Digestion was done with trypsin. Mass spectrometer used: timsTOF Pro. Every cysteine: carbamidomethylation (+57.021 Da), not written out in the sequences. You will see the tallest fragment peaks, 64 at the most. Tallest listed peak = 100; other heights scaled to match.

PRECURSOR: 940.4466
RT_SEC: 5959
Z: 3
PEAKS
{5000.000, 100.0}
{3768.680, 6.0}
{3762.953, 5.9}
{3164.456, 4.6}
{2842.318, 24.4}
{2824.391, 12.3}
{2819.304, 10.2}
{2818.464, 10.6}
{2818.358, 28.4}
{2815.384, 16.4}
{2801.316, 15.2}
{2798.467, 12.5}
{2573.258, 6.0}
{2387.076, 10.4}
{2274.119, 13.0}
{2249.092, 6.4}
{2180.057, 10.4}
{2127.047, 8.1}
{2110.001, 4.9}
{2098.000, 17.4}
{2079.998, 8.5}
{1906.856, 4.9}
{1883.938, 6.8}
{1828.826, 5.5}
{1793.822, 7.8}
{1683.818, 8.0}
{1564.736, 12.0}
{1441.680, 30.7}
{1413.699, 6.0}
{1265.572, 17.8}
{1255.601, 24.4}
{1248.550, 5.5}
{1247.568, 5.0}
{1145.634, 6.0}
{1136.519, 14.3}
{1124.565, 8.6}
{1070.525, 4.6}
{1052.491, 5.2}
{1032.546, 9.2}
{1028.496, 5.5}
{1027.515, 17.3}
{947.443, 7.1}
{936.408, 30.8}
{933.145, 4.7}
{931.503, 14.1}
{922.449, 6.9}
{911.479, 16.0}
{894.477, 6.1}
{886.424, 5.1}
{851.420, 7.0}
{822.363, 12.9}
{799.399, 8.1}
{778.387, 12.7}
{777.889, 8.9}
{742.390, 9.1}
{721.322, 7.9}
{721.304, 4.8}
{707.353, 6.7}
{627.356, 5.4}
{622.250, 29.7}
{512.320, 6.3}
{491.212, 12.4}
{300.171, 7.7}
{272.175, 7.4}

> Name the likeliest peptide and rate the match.
1. WIVLDGDIDPMWIESLNTVMDDNK (confidence 99%)

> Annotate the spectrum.
y4 (491.212), y5 (622.250), y6 (721.322), y7 (822.363), y8 (936.408), y10 (1136.519), y11 (1265.572), y13 (1564.736), b2 (300.171), b4 (512.320), b5 (627.356), b7 (799.399), b9 (1027.515), b10 (1124.565), b11 (1255.601), b12 (1441.680), b14 (1683.818), b16 (1883.938), y11-18 (1247.568), y11-17 (1248.550), b8-18 (894.477), b19-18 (2180.057), a2 (272.175), a12 (1413.699)

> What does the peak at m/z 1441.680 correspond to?
The signal at m/z 1441.680 is annotated b12: the first 12 residues (WIVLDGDIDPMW), charge 1+.

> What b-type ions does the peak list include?
b2, b4, b5, b7, b9, b10, b11, b12, b14 and b16.

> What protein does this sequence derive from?
AAA+ ATPase domain-containing protein (XAT740_LOCUS8626, A0A814AIU2, Adineta ricciae), residues 2716 to 2739 (not unique: other genes encoding it, 21).

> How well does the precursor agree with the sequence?
The calculated value is m/z 940.4471, and the resulting error is -0.5 ppm.